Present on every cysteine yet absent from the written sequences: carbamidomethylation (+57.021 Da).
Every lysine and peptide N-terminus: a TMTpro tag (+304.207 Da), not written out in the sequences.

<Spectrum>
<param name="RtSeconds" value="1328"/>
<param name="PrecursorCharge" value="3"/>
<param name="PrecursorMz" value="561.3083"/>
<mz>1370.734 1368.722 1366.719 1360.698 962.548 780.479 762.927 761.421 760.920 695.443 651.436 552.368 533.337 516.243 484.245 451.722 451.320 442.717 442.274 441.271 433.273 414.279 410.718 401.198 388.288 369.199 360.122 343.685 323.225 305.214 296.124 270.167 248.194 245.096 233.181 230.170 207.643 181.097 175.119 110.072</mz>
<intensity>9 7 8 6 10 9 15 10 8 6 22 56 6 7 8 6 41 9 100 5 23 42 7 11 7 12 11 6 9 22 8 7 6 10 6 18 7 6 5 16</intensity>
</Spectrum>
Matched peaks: y1 +K 451.32, y2 +T 552.37, y3 +V 651.44, y4 +E 780.48, y5++ +T 441.27, b1 +H 442.27, b2++ +P 270.17, b3++ +M(ox) 343.69, b4++ +D 401.20, b5++ +T 451.72, b6++ +E 516.24, b5-H2O++ 442.72, a1 414.28, internal-PM(ox) 245.10, internal-PM(ox)D 360.12, imm H 110.07, whole tag 305.21
Sequence: HPM(ox)DTEVTK (prob. 0.99)
Mods: oxidation on M3; Molecular formula: C60[13C]14H122N14[15N]4O23S; Calculated monoisotopic mass: 1680.9002 Da; Mass error: +1.7 ppm; Intensity explained: 65%; Bonds covered: 8 of 8; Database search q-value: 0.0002; From protein: AP-2 complex subunit alpha-2 (AP2A2, O94973)

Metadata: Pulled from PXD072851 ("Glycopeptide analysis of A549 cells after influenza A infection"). Cells lysed in strong lysis buffer, trypsin digestion, TMT labelling, glycopeptide enrichment with phenylboronic acid beads (glyco proteome), off-line pre-fractionation, nano-LC-MS/MS on Orbitrap (Q Exactive Plus / Exploris 480). Experimental condition: organism: Homo sapiens; influenza A virus; strain: A549; material: cells; fraction: F14. The peptides come from proteins digested with trypsin. MS/MS fragmentation: HCD.